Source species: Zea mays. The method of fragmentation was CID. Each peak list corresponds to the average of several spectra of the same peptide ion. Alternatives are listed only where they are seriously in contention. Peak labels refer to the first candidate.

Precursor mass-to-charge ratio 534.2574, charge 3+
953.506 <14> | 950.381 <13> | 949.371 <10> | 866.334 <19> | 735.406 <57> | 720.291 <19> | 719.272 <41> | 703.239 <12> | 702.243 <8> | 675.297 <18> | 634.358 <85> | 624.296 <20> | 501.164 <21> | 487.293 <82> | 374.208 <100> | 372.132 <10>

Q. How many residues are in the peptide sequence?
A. 14 amino acid residues.

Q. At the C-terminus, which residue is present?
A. Arginine, i.e. R.

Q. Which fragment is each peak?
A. 372.13 b3, 374.21 y4, 487.29 y5, 501.16 b4, 634.36 y6, 702.24 b6-NH3, 719.27 b6, 735.41 y7, 866.33 b7, 949.37 b8-H2O, 953.51 y9

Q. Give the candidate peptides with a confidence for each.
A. NC(cam)PEFAFTFLGAAR
Estimated confidence: 99%